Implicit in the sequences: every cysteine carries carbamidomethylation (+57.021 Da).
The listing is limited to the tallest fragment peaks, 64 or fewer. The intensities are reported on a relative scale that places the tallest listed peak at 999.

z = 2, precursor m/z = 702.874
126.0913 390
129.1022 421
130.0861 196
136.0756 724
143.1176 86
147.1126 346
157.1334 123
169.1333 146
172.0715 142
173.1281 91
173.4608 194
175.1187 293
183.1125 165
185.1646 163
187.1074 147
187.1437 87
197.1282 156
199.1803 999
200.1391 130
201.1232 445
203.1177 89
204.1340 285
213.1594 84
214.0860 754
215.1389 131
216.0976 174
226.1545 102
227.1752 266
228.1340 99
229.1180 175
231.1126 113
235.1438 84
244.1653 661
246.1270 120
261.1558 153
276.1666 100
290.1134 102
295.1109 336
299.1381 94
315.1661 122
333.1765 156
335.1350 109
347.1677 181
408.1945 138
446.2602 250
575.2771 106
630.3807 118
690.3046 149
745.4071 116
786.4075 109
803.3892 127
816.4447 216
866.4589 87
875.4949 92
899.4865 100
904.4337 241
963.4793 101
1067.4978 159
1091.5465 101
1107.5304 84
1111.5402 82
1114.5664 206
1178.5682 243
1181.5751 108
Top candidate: LISGAM[Oxidation]ADAIIEGK
P(correct): 99%
Other possibilities: none
Molecular formula: C60H105N15O21S | Matched intensity: 35% | Cleavages seen: 10 of 13 | Order taken from the database: G4-A5, A9-I10
Annotation: y1-H2O = 129.1022 | y1-NH3 = 130.0861 | y1 = 147.1126 | y2-NH3 = 187.1074 | a2 = 199.1803 | y2 = 204.1340 | internal-SGA = 216.0976 | b2 = 227.1752 | y3-H2O = 315.1661 | y3 = 333.1765 | y4 = 446.2602 | y6 = 630.3807 | y7 = 745.4071 | y8 = 816.4447 | y9-CH4SO = 899.4865 | y9 = 963.4793 | y11 = 1091.5465 | y12-CH4SO = 1114.5664 | y12 = 1178.5682

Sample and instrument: The peptides come from proteins digested with trypsin. The spectra come from Orbitrap Fusion, and fragmentation was by HCD.